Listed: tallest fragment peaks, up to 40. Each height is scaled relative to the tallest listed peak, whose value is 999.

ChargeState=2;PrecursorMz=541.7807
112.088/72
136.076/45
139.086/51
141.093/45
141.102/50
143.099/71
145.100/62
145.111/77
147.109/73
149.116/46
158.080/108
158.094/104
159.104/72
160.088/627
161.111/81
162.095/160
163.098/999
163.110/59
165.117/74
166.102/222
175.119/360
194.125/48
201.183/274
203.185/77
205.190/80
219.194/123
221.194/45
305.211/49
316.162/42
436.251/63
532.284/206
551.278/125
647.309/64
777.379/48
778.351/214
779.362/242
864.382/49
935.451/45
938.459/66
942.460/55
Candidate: (itraq8)-MDQATGR
ID confidence: confident, 98%
Elemental formula: C36[13C]7H75N14[15N]O15S | Precursor error: -2.3 ppm | Share of listed intensity explained: 20% | Neutral mass: 1081.547 Da | Order not fixed by the main ion series: Q3-G6
Ion assignments:
- immonium R-NH3, 112.088
- y(1)-NH3, 158.094
- y(1), 175.119
- whole tag, 305.211
- y(3)-NH3, 316.162
- b(1), 436.251
- y(5), 532.284
- b(2), 551.278
- y(6), 647.309

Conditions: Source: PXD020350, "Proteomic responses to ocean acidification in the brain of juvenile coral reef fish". Organism(s): Acanthochromis polyacanthus. Experimental condition: material: whole brain; time: juvenile, 5 weeks old; extract: protein, tryptic peptides, SCX fractionated; mixed channels: control and elevated CO2 (short-term, long-term, inter-generational) for sensitive and tolerant parental phenotypes. Proteins were subjected to digestion with trypsin. Acquired on Q Exactive HF.